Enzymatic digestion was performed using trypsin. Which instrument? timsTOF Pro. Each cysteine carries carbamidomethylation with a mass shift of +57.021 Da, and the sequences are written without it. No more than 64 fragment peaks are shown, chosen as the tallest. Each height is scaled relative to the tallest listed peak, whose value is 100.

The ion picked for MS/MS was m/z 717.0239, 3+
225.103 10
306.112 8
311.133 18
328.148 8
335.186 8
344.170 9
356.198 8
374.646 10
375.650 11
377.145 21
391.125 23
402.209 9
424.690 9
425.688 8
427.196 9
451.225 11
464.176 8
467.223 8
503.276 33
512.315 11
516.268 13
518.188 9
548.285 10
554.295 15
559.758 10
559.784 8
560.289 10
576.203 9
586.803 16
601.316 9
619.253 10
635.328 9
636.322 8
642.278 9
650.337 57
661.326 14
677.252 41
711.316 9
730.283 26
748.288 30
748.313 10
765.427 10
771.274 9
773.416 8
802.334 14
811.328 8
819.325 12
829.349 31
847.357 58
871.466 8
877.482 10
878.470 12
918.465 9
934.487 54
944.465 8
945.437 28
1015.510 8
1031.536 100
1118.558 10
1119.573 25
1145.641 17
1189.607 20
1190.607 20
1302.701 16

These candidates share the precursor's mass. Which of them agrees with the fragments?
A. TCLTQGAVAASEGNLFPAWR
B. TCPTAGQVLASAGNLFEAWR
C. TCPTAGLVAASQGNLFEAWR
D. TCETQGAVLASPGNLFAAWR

D, namely TCETQGAVLASPGNLFAAWR. Number of matched b and y ions: 0 for A, 0 for B, 0 for C and 13 for D.

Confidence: very high, 99%
Annotation:
503.276 → y4
650.337 → y5
934.487 → y8
1031.536 → y9
516.268 → y9++
1118.558 → y10
559.784 → y10++
1189.607 → y11
1302.701 → y12
391.125 → b3
677.252 → b6
748.288 → b7
847.357 → b8
344.170 → y2-NH3
586.803 → y11-NH3++
1015.510 → y19-H2O++
730.283 → b7-H2O
829.349 → b8-H2O
560.289 → y10++ iso1
1190.607 → y11 iso1